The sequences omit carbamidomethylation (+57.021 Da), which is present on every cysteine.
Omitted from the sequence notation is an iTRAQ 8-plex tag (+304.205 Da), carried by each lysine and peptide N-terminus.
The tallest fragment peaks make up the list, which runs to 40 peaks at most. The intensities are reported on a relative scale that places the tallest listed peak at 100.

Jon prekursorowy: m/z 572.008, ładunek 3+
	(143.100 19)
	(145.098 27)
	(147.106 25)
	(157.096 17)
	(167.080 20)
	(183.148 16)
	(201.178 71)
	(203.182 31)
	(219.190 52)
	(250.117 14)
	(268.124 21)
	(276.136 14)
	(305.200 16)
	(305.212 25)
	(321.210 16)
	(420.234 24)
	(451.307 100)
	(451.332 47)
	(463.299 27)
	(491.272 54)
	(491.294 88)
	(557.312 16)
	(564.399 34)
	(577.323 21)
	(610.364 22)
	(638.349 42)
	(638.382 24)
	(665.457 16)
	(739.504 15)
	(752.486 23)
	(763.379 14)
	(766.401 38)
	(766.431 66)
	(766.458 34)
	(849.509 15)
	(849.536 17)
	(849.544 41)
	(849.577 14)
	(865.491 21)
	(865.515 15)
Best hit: WFQVPSTIK
P(correct): 99%
Modified residues: only the fixed ones | Matched intensity: 32% | Bonds covered: 7 of 8 | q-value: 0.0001 | Residues whose order the peaks leave open: I8-K9
Fragment matches: 564.399 y2 | 665.457 y3 | 752.486 y4 | 849.536 y5 | 491.294 b1 | 638.349 b2 | 766.431 b3 | 865.491 b4 | 463.299 a1 | 610.364 a2 | 305.212 tag ion

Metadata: The analysed material came from Arachis hypogaea. Conditions of this sample: run type: fraction series; material: shell; extract: high-pH reversed-phase peptide fraction; itraq channels: mixed treatment conditions. Protein cleavage by trypsin. For these measurements the instrument was TripleTOF 5600.